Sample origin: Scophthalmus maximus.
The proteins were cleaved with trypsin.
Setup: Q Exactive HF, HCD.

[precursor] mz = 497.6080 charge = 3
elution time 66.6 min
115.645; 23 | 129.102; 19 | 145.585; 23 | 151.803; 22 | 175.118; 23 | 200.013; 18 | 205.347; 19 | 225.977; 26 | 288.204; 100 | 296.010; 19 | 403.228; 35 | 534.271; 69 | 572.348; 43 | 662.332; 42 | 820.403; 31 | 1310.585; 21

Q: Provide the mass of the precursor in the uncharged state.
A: 1489.802 Da = 3 × (m/z − 1.00728).

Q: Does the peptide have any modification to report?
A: No, nothing to report.

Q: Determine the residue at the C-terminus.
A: Arginine (R)

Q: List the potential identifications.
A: TPFLLVGTQMDLR
Estimated probability: 99%

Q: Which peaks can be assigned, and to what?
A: 288.204 (y2), 534.271 (y4), 572.348 (b5), 662.332 (y5), 403.228 (y3), 820.403 (y7), 175.118 (y1)

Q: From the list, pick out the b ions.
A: b5.

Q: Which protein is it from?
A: Cell division control protein 42 homolog (F2P81_002059, A0A6A4TPQ6), residues 189 to 201 (other genes whose proteins hold it: 1).

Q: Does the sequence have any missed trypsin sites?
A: No missed sites.